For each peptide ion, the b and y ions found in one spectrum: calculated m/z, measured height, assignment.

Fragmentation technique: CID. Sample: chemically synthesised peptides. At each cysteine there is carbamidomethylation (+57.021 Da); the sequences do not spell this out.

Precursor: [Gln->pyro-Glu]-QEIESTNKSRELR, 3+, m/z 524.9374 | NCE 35
(175.1190, 8) <y1>
(209.1264, 3) <y3^2>
(241.0819, 8) <b2>
(287.1770, 1) <y4^2>
(288.2030, 100) <y2>
(330.6930, 32) <y5^2>
(354.1660, 2) <b3>
(394.7405, 9) <y6^2>
(417.2456, 38) <y3>
(483.2086, 5) <b4>
(500.7327, 7) <b9^2>
(502.2858, 4) <y8^2>
(545.8018, 20) <y9^2>
(570.2406, 7) <b5>
(578.7833, 9) <b10^2>
(643.3046, 84) <b11^2>
(660.3787, 8) <y5>
(699.8466, 6) <b12^2>
(785.3312, 30) <b7>
(788.4737, 10) <y6>
(902.5167, 1) <y7>
(913.4261, 1) <b8>

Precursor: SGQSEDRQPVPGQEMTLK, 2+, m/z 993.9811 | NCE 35
(361.2445, 2) <y3>
(492.2850, 4) <y4>
(604.2209, 2) <b6>
(621.3276, 4) <y5>
(683.8209, 1) <b13^2>
(692.3743, 10) <y12^2>
(749.3862, 3) <y6>
(749.8878, 2) <y13^2>
(760.3220, 6) <b7>
(806.4077, 2) <y7>
(857.9250, 2) <y15^2>
(864.3863, 3) <b16^2>
(888.3806, 10) <b8>
(903.4604, 75) <y8>
(920.9283, 4) <b17^2>
(921.9543, 1) <y16^2>
(950.4651, 2) <y17^2>
(985.4333, 20) <b9>
(1084.5018, 100) <b10>
(1099.5817, 8) <y10>
(1181.5546, 3) <b11>
(1238.5760, 2) <b12>
(1366.6345, 6) <b13>
(1383.7413, 10) <y12>
(1495.6771, 6) <b14>
(1498.7682, 3) <y13>
(1626.7177, 5) <b15>
(1627.8108, 2) <y14>
(1727.7654, 2) <b16>
(1840.8494, 2) <b17>

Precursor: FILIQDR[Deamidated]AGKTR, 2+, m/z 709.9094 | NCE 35
(261.1598, 45) <b2>
(276.1666, 18) <y2>
(345.2063, 2) <y6^2>
(374.2438, 59) <b3>
(402.7198, 2) <y7^2>
(404.2616, 10) <y3>
(444.2529, 1) <b7^2>
(461.2831, 33) <y4>
(466.7491, 7) <y8^2>
(487.3279, 21) <b4>
(523.2911, 36) <y9^2>
(532.3202, 91) <y5>
(572.3297, 4) <b10^2>
(579.8331, 100) <y10^2>
(615.3865, 20) <b5>
(622.8535, 6) <b11^2>
(636.3751, 10) <y11^2>
(730.4134, 36) <b6>
(804.4323, 39) <y7>
(887.4985, 4) <b7>
(932.4908, 77) <y8>
(958.5356, 4) <b8>
(1015.5571, 2) <b9>
(1045.5748, 34) <y9>
(1143.6521, 7) <b10>
(1158.6589, 26) <y10>
(1244.6997, 5) <b11>
(1271.7430, 3) <y11>

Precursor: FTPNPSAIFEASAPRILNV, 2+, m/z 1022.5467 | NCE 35
(458.2973, 1) <y4>
(460.2191, 2) <b4>
(644.3038, 5) <b6>
(700.8984, 4) <y13^2>
(711.4512, 41) <y6>
(715.3409, 3) <b7>
(782.4883, 18) <y7>
(792.9409, 40) <y15^2>
(793.9017, 5) <b15^2>
(869.5203, 15) <y8>
(898.4887, 100) <y17^2>
(906.9858, 12) <b17^2>
(940.5574, 9) <y9>
(949.0125, 3) <y18^2>
(964.0073, 16) <b18^2>
(1069.6000, 6) <y10>
(1104.5360, 5) <b10>
(1175.5731, 11) <b11>
(1216.6685, 9) <y11>
(1262.6052, 5) <b12>
(1329.7526, 4) <y12>
(1333.6423, 12) <b13>
(1400.7897, 3) <y13>
(1487.8217, 2) <y14>
(1584.8744, 12) <y15>
(1699.8802, 1) <b16>

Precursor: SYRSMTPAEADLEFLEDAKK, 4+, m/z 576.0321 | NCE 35
(275.2078, 1) <y2>
(346.2449, 2) <y3>
(363.6656, 7) <b6^2>
(364.8694, 3) <y9^3>
(403.2117, 3) <y10^3>
(412.1920, 2) <b7^2>
(425.7371, 2) <y7^2>
(447.7105, 3) <b8^2>
(512.2318, 2) <b9^2>
(525.9349, 100) <y14^3>
(546.8004, 1) <y9^2>
(547.7504, 1) <b10^2>
(559.6174, 5) <y15^3>
(590.3144, 1) <y5>
(604.3139, 2) <y10^2>
(625.2762, 3) <b5>
(639.8325, 6) <y11^2>
(684.3420, 3) <y18^3>
(704.3538, 8) <y12^2>
(726.3239, 23) <b6>
(739.8723, 10) <y13^2>
(788.3987, 72) <y14^2>
(838.9225, 3) <y15^2>

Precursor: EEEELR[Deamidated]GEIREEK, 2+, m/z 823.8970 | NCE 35
(259.0925, 2) <b2>
(276.1554, 5) <y2>
(388.1351, 2) <b3>
(394.1771, 1) <b6^2>
(430.7273, 2) <y7^2>
(487.2091, 1) <b8^2>
(517.1777, 4) <b4>
(543.7511, 2) <b9^2>
(561.2991, 15) <y4>
(565.8118, 2) <y9^2>
(621.8017, 5) <b10^2>
(630.2617, 15) <b5>
(674.3832, 22) <y5>
(686.3230, 2) <b11^2>
(694.8544, 12) <y11^2>
(750.8442, 5) <b12^2>
(759.3757, 12) <y12^2>
(787.3469, 7) <b6>
(803.4258, 16) <y6>
(844.3683, 3) <b7>
(860.4472, 100) <y7>
(1017.5323, 7) <y8>
(1086.4950, 2) <b9>
(1130.6165, 7) <y9>
(1242.5961, 2) <b10>
(1371.6387, 15) <b11>
(1500.6813, 6) <b12>